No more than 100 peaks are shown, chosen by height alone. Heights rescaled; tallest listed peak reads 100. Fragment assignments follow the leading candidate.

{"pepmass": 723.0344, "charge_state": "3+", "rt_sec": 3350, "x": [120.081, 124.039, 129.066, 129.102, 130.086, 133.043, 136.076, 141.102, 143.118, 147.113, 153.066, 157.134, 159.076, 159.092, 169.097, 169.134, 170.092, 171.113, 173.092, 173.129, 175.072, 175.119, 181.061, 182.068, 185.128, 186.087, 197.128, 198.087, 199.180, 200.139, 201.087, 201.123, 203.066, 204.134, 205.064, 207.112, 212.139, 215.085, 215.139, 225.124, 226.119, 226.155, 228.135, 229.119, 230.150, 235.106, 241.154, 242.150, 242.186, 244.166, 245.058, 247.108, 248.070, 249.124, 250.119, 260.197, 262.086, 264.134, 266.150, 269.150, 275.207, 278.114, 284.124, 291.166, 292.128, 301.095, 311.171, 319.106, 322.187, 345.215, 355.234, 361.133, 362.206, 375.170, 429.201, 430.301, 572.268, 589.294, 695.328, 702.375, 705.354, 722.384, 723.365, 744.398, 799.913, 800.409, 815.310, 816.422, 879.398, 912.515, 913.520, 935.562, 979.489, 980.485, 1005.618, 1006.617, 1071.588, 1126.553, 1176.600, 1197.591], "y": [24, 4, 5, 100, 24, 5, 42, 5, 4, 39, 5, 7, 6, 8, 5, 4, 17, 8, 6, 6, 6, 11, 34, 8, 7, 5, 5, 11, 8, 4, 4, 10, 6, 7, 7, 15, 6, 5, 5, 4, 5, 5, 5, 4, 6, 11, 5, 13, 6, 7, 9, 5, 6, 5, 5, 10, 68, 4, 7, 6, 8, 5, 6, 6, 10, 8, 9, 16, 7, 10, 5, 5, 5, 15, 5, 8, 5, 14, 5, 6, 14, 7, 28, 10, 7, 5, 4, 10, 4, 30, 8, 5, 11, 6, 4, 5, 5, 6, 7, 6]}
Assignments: {"147.113": "y(1) +K", "260.197": "y(2) +L", "430.301": "y(4) +GL", "912.515": "y(9)", "262.086": "b(2) +NM[Oxidation]", "375.170": "b(3) +I", "129.102": "y(1)-H2O", "130.086": "y(1)-NH3", "242.186": "y(2)-H2O", "198.087": "b(2)-CH4SO", "245.058": "b(2)-NH3", "311.171": "b(3)-CH4SO", "242.150": "int. AGL", "278.114": "int. YGG", "355.234": "int. IIQ", "136.076": "imm Y", "913.520": "y(9) isotope"}
Potential peptides: {"NM[Oxidation]IIQYGGSM[Oxidation]KPENAAGLLK": 0.90}
Molecular formula: C93H155N25O30S2 | Theoretical neutral mass: 2166.0813 Da | Precursor error: +0.0 ppm | Bond coverage: 6 of 19 | From protein: Triosephosphate isomerase (tpiA, Q73NB9) | Neutral mass: 2166.081 Da | Order not shown by the fragments: N1-M2, I4-K11, P12-A16, G17-L18

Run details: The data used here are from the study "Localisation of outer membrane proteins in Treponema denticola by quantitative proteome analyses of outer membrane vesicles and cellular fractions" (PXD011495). Sample species: Treponema denticola ATCC 35405. Sample details: strain: ATCC 35405. Digestion protease: trypsin. Source instrument: Q Exactive.